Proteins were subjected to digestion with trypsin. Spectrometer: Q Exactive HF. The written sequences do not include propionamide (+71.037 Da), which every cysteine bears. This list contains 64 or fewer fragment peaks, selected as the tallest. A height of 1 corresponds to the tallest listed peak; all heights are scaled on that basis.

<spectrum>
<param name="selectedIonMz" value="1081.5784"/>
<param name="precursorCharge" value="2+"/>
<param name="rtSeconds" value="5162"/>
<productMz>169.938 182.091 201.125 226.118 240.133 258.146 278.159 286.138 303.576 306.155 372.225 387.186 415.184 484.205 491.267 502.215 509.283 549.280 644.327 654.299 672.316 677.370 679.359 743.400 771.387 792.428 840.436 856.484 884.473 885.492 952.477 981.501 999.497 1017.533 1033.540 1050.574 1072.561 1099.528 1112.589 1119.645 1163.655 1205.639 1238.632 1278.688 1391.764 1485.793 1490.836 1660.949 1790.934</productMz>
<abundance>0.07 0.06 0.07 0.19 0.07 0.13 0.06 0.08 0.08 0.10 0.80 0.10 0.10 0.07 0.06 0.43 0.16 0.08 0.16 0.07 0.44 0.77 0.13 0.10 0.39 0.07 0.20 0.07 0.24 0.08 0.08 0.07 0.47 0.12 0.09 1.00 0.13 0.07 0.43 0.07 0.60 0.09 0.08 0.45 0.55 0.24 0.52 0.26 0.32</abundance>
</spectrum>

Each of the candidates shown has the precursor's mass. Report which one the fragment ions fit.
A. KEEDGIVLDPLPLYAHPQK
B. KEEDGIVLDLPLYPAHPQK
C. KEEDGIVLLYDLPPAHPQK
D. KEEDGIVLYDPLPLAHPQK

It is B, KEEDGIVLDLPLYPAHPQK. b and y ions matched: 17 for A, 22 for B, 17 for C and 14 for D.

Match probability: 99%
Peak annotations:
mz,ion
372.23,y3+
509.28,y4+
677.37,y6+
840.44,y7+
1050.57,y9+
1163.66,y10+
1278.69,y11+
1391.76,y12+
1490.84,y13+
1660.95,y15+
1017.53,y18++
258.15,b2+
387.19,b3+
502.22,b4+
672.32,b6+
771.39,b7+
884.47,b8+
999.50,b9+
1112.59,b10+
1485.79,b13+
743.40,b13++
1790.93,b16+
1033.54,y9-NH3+
240.13,b2-H2O+
484.21,b4-H2O+
981.50,b9-H2O+
644.33,a6+
1072.56,precursor-H2O++
226.12,int. PQ
286.14,int. DGI
306.16,int. PAH
415.18,int. EDGI
679.36,int. PLYPAH